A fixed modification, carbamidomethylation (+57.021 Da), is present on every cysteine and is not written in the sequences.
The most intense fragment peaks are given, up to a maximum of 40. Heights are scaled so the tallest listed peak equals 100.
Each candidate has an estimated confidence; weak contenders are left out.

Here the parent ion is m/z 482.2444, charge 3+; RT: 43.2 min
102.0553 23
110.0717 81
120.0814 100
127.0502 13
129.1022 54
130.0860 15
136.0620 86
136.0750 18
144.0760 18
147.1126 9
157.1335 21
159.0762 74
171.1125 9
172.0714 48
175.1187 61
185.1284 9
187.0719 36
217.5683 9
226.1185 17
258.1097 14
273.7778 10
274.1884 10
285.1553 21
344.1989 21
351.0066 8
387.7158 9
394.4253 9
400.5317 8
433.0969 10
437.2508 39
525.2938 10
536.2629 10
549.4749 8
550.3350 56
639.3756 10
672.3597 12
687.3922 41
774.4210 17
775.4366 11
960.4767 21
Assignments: 175.1187 -> y1, 274.1884 -> y2, 437.2508 -> y3, 550.3350 -> y4, 687.3922 -> y5, 344.1989 -> y5^2, 774.4210 -> y6, 387.7158 -> y6^2, 960.4767 -> y8, 172.0714 -> b2, 285.1553 -> b3, 536.2629 -> y9-H2O^2, 144.0760 -> a2, 157.1335 -> int. LA-CO, 159.0762 -> int. AS, 171.1125 -> int. GL, 185.1284 -> int. LA, 187.0719 -> int. DA, 102.0553 -> immonium E, 110.0717 -> immonium H, 136.0750 -> immonium Y
Leading candidate: NGLAEDASHLYVR (confidence 50%) or NGLAEDASHIYVR (confidence 50%)
Precursor neutral mass: 1443.711 Da

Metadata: Runs appear to be phosphoproteomic analyses (HAMMOC phosphopeptide enrichment) of Klebsiella pneumoniae and a magA-related sample. Digested with trypsin.